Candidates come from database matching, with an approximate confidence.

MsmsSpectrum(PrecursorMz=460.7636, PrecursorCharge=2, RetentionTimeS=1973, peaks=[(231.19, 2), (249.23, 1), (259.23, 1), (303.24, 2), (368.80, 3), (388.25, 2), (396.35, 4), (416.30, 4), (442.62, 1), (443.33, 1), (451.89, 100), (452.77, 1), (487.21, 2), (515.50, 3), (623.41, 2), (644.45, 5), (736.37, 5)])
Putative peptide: EFEVIKR (99%)
Formula: C42H69N11O12
Calculated monoisotopic mass: 919.5127 Da
Precursor error: -0.1 ppm
Taxon: Staphylococcus aureus
Order not fixed by the main ion series: K6-R7
What each peak is: y2 = 303.24 | b3-H2O = 388.25 | y6^2+ = 396.35 | y3 = 416.30 | p-H2O^2+ = 451.89 | b4-H2O = 487.21 | y4 = 515.50 | y5 = 644.45

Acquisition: The origin of the sample is Staphylococcus aureus subsp. aureus str. Newman. Experimental condition: strain: Newman; material: cells; medium: chemically defined medium without methionine; treatment: methionine addition after methionine deprivation; dose: 10 mM methionine; time: 240 min after methionine addition; method: Orbitrap Elite, label-free. Protein digestion was performed with trypsin. Fragmentation method: CID. Fragment tolerance: 0.5 m/z.